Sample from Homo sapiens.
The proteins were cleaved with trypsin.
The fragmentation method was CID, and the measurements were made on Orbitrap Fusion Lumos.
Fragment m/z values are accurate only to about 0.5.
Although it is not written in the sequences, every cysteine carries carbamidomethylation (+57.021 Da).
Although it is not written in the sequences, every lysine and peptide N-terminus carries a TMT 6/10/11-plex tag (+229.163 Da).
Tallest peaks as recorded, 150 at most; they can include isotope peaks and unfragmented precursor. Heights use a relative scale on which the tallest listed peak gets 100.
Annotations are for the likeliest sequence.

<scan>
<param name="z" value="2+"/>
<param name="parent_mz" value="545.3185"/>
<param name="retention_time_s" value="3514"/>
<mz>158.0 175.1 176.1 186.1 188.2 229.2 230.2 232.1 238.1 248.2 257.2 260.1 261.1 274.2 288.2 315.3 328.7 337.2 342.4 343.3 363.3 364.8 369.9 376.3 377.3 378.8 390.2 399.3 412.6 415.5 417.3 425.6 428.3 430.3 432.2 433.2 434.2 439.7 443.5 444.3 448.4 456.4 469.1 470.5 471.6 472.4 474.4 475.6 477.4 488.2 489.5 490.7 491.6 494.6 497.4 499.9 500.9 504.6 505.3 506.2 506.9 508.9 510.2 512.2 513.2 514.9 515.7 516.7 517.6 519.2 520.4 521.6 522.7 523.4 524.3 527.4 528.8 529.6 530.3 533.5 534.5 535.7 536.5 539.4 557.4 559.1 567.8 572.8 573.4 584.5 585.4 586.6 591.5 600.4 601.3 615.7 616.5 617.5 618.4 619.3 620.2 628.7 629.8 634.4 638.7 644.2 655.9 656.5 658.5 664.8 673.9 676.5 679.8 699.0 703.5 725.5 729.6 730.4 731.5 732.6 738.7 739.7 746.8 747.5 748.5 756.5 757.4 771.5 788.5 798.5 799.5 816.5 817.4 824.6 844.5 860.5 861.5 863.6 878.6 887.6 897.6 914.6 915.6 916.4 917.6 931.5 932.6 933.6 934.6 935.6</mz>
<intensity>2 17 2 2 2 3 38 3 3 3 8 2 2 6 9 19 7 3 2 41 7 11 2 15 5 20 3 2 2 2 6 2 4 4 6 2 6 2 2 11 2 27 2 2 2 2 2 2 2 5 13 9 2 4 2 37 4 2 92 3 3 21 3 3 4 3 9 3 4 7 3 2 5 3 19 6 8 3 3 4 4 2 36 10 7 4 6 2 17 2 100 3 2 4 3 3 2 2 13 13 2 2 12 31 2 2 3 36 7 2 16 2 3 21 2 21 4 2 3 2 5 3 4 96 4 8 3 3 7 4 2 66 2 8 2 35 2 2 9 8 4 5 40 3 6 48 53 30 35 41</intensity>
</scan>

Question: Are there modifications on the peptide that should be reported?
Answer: No.

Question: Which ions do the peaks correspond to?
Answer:
mz,ion
175.1,y1+ +R
274.2,y2+ +V
434.2,y3+ +C
505.3,y4+ +A
634.4,y5+ +E
747.5,y6+ +L
343.3,b1+ +L
456.4,b2+ +L
585.4,b3+ +E
656.5,b4+ +A
816.5,b5+ +C
915.6,b6+ +V
257.2,y2-NH3+
417.3,y3-NH3+
488.2,y4-NH3+
798.5,b5-H2O+
897.6,b6-H2O+
315.3,a1+
536.5,parent-H2O++
506.2,y4+ iso1
586.6,b3+ iso1
748.5,y6+ iso1
799.5,b5-H2O+ iso1
817.4,b5+ iso1
916.4,b6+ iso1

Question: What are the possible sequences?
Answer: LLEACVR (near certain, 99%)

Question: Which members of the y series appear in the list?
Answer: y1, y2, y3, y4, y5 and y6.

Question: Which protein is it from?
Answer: Glutamine--tRNA ligase (QARS1, P47897), residues 552 to 558.

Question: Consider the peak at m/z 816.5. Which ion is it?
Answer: m/z 816.5 = b5+; the first 5 residues (LLEAC), charge 1+.